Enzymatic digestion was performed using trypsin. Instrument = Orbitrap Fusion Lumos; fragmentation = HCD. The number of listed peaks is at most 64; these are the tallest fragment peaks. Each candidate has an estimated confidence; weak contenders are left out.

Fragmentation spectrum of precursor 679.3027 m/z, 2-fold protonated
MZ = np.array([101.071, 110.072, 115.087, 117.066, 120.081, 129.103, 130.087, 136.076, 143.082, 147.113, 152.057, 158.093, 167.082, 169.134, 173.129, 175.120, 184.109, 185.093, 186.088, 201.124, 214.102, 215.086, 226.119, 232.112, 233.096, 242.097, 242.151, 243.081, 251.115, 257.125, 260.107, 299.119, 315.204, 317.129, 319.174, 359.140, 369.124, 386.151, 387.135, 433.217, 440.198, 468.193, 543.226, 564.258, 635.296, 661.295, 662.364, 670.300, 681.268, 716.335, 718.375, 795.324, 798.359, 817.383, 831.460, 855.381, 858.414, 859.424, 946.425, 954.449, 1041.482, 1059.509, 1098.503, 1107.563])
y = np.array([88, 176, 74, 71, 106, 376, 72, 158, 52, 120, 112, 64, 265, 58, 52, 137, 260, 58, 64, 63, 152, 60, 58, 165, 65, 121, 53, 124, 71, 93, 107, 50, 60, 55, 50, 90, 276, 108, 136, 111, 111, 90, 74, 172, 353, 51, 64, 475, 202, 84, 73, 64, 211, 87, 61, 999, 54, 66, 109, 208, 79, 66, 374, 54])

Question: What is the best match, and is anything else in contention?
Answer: QMGSVGYAMNSGR
Match confidence: 99%

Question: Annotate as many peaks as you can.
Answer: 175.120: y1; 319.174: y3; 433.217: y4; 564.258: y5; 635.296: y6; 798.359: y7; 855.381: y8; 954.449: y9; 1041.482: y10; 1098.503: y11; 260.107: b2; 317.129: b3; 158.093: y1-NH3; 242.097: b2-H2O; 243.081: b2-NH3; 299.119: b3-H2O; 386.151: b4-H2O; 387.135: b4-NH3; 543.226: b6-NH3; 101.071: a1; 232.112: a2; 670.300: precursor-H2O 2+; 136.076: imm Y